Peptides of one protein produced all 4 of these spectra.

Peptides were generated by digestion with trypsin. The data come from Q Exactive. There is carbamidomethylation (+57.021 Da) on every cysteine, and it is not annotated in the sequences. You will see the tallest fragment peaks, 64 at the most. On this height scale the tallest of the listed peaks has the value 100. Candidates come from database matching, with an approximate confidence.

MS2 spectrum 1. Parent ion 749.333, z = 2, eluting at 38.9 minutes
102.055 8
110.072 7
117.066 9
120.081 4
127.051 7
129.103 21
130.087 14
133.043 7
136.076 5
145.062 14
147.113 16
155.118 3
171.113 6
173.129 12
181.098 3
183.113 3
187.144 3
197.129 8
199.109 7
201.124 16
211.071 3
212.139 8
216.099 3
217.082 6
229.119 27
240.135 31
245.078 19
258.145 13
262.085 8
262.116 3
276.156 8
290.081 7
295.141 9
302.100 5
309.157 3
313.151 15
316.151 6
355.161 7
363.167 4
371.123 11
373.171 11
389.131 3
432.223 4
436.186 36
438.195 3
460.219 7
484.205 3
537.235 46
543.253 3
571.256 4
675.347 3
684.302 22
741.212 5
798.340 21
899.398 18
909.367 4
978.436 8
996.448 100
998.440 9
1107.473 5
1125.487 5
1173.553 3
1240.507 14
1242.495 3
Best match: GSLDEPTNFTCEK
Probability correct: 0.99
Identified fragments:
mz,ion
147.113,y1
276.156,y2
436.186,y3
537.235,y4
684.302,y5
798.340,y6
899.398,y7
996.448,y8
1125.487,y9
1240.507,y10
145.062,b2
258.145,b3
373.171,b4
129.103,y1-H2O
130.087,y1-NH3
978.436,y8-H2O
1107.473,y9-H2O
127.051,b2-H2O
240.135,b3-H2O
355.161,b4-H2O
484.205,b5-H2O
117.066,a2
171.113,int PT-CO
173.129,int SL-CO
181.098,int PT-H2O
183.113,int SL-H2O
199.109,int PT
201.124,int SL
216.099,int TN
217.082,int DE-CO
229.119,int LD
245.078,int DE
262.085,int TC
290.081,int CE
295.141,int PTN-H2O
313.151,int PTN
316.151,int SLD
363.167,int TNF
460.219,int PTNF
102.055,imm(E)
120.081,imm(F)
133.043,imm(C(cam))

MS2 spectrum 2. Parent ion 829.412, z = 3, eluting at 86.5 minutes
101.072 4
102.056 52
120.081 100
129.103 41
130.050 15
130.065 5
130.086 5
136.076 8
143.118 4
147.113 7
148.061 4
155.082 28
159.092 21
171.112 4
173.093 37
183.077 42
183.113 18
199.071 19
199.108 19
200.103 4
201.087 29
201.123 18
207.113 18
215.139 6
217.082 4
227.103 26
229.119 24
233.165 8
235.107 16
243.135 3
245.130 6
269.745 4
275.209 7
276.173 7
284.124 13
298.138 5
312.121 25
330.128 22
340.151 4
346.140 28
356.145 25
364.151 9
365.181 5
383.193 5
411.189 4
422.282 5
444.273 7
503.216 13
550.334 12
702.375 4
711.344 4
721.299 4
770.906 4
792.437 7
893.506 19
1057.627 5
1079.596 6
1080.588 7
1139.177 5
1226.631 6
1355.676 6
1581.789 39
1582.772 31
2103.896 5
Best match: EAEVESFIPEEFWTLEGAFKK
Probability correct: 0.99
Identified fragments:
mz,ion
147.113,y1
275.209,y2
422.282,y3
550.334,y5
893.506,y8
1079.596,y9
1355.676,y11
1581.789,y13
201.087,b2
330.128,b3
129.103,y1-H2O
130.086,y1-NH3
183.077,b2-H2O
312.121,b3-H2O
411.189,b4-H2O
102.056,a1
173.093,a2
199.071,int ES-H2O
199.108,int PE-CO
201.123,int EV-CO
207.113,int SF-CO
215.139,int TL
217.082,int ES
227.103,int PE
229.119,int EV
235.107,int SF
243.135,int LE
276.173,int FK
346.140,int ESF-H2O
356.145,int PEE
364.151,int ESF
503.216,int PEEF
120.081,imm(F)
159.092,imm(W)

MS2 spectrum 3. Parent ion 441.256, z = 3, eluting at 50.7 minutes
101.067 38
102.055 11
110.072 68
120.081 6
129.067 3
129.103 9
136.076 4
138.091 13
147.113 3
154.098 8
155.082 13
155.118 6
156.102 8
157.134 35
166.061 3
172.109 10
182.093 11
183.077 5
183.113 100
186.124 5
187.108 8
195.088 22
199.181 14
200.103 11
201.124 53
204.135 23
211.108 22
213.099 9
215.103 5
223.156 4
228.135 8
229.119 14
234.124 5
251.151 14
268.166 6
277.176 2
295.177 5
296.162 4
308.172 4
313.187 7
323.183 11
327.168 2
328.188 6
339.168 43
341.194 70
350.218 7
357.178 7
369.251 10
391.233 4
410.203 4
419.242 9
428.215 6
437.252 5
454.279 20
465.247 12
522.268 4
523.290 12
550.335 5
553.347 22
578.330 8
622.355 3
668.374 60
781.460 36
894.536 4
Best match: EVQAIIDVLHGK
Probability correct: 0.99
Identified fragments:
mz,ion
147.113,y1
204.135,y2
341.194,y3
454.279,y4
553.347,y5
277.176,y5++
668.374,y6
781.460,y7
391.233,y7++
894.536,y8
229.119,b2
357.178,b3
428.215,b4
129.103,y1-H2O
186.124,y2-H2O
187.108,y2-NH3
323.183,y3-H2O
437.252,y4-NH3
211.108,b2-H2O
339.168,b3-H2O
410.203,b4-H2O
523.290,b5-H2O
102.055,a1
201.124,a2
172.109,int QA-CO
195.088,int HG
200.103,int QA
215.103,int DV
223.156,int LH-CO
228.135,int VQ
251.151,int LH
308.172,int LHG
313.187,int QAI
328.188,int IDV
350.218,int VLH
465.247,int DVLH
110.072,imm(H)

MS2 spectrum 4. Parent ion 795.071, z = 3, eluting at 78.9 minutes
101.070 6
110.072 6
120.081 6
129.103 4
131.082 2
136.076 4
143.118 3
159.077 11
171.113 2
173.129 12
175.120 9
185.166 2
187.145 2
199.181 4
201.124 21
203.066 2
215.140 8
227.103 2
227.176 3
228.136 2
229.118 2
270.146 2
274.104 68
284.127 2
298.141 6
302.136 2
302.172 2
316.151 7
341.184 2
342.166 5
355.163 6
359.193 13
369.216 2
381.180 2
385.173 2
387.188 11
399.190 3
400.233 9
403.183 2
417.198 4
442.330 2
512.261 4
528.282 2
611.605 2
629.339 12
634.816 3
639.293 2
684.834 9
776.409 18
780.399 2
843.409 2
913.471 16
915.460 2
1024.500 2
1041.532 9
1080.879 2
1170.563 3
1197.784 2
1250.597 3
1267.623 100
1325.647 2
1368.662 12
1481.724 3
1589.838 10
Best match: TGDILTVDSLTPEQHFTQGPAR
Probability correct: 0.99
Identified fragments:
mz,ion
175.120,y1
400.233,y4
528.282,y5
629.339,y6
776.409,y7
913.471,y8
1041.532,y9
1170.563,y10
1267.623,y11
1368.662,y12
684.834,y12++
159.077,b2
274.104,b3
387.188,b4
1024.500,y9-NH3
512.261,y9-H2O++
1250.597,y11-NH3
131.082,a2
359.193,a4
173.129,int TV-CO
187.145,int LT-CO
199.181,int IL-CO
201.124,int TV
203.066,int DS
215.140,int LT
227.103,int PE
227.176,int IL
229.118,int DI
284.127,int VDS-H2O
298.141,int TVD-H2O
302.136,int VDS
302.172,int SLT
316.151,int TVD
355.163,int PEQ
403.183,int TVDS
417.198,int DSLT
639.293,int PEQHF
101.070,imm(Q)
110.072,imm(H)
120.081,imm(F)

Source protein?
DNA topoisomerase 1 (topA, A0AA87NPK7, Treponema medium).

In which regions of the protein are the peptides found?
EAEVESFIPEEFWTLEGAFKK (190-210), EVQAIIDVLHGK (234-245), TGDILTVDSLTPEQHFTQGPAR (445-466), GSLDEPTNFTCEK (577-589).

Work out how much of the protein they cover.
A total of 68 of 709 residues (10%).